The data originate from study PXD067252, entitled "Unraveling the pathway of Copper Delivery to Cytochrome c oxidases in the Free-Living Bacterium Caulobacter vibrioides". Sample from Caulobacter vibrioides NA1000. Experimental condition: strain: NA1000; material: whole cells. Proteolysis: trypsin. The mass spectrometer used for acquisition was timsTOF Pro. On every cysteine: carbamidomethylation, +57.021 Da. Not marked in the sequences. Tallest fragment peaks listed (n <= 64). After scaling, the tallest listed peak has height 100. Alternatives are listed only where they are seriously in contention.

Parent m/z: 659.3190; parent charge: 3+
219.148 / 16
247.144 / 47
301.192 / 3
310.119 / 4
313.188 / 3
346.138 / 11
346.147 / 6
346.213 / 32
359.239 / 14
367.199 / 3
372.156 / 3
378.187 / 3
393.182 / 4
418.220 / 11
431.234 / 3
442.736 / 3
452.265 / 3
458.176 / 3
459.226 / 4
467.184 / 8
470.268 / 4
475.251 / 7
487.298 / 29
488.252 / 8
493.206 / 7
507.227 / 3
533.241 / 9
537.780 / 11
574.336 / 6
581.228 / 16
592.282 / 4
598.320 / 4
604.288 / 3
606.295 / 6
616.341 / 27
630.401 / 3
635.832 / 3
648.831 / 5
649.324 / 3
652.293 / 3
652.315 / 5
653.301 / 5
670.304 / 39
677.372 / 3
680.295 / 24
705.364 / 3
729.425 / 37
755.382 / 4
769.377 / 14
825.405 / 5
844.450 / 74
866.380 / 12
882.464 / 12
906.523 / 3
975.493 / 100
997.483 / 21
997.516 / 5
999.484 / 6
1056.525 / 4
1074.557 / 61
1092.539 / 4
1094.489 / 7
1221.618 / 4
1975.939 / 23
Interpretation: HDDVGGVWLDIVHDGWR
Conf.: 0.99
Mods: none
Elemental formula: C89H126N26O26
Explained intensity: 27%
Species: Caulobacter vibrioides
Marked peaks: internal VGGV at 313.188, y3 at 418.220, b4 at 467.184, y4 at 533.241, b6 at 581.228, b11^2 at 604.288, y10^2 at 648.831, y5-H2O at 652.293, y5 at 670.304, b7 at 680.295, y13^2 at 755.382, y6 at 769.377, b8 at 866.380, y7 at 882.464, y8 at 997.483, y9-H2O at 1092.539, b10 at 1094.489, precursor at 1975.939